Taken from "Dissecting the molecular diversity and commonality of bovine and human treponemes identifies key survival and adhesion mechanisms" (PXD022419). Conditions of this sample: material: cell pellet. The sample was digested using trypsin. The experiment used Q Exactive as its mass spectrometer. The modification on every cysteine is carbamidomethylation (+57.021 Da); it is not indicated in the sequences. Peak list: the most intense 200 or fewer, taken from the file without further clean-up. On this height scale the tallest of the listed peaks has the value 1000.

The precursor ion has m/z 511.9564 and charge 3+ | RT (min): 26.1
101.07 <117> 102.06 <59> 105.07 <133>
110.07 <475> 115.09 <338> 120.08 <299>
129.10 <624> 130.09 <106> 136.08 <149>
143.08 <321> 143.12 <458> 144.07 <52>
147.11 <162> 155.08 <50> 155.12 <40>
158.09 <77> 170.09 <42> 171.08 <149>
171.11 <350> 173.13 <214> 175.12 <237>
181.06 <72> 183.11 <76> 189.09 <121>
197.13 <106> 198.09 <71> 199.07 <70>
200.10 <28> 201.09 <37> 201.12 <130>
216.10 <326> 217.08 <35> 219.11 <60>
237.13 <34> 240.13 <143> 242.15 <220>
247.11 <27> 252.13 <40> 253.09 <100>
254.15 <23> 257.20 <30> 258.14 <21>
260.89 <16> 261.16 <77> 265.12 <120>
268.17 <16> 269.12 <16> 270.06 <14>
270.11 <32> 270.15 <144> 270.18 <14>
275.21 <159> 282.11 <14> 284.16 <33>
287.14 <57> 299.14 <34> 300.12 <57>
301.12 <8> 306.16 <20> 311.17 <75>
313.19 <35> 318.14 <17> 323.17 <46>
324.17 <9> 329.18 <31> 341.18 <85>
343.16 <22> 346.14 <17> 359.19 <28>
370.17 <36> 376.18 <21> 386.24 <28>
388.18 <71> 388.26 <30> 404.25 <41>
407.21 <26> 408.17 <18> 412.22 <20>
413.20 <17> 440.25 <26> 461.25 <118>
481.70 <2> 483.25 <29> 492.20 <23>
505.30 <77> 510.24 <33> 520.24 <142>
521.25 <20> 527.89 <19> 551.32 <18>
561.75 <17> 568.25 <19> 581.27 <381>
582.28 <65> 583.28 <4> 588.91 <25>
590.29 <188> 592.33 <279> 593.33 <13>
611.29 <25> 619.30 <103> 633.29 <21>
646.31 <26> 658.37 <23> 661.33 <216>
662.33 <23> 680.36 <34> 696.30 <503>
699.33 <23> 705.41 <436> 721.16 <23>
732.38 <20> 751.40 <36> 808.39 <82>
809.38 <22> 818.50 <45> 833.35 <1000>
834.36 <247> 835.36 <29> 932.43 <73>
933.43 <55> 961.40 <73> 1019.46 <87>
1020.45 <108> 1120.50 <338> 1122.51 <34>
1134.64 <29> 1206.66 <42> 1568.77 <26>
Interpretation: ISQATNTIISTEKK
Reliability: very high
Modifications: none; Elemental formula: C65H116N18O24; Calculated mass: 1532.8410 Da; Bond coverage: 10 of 13; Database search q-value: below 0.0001; Precursor neutral mass: 1532.847 Da
Peak labels:
| m/z | ion |
|---|---|
| 101.07 | imm. Q |
| 102.06 | imm. E |
| 129.10 | y1-H2O |
| 130.09 | y1-NH3 |
| 147.11 | y1 |
| 173.13 | a2 |
| 183.11 | b2-H2O |
| 201.12 | b2 |
| 257.20 | y2-H2O |
| 275.21 | y2 |
| 311.17 | b3-H2O |
| 329.18 | b3 |
| 386.24 | y3-H2O |
| 404.25 | y3 |
| 483.25 | b5-H2O |
| 505.30 | y4 |
| 592.33 | y5 |
| 658.37 | y12-H2O++ |
| 699.33 | b7-NH3 |
| 705.41 | y6 |
| 818.50 | y7 |
| 1134.64 | y10 |
Probably co-isolated: AAVAVTSVHDSSTMR (3+, m/z 511.26): b2 143.08, y1 175.12, b3 242.15, y2 306.16, b4 313.19, y3 407.21, y5 581.27, y6 696.30, y7 833.35, y8 932.43, y9 1019.46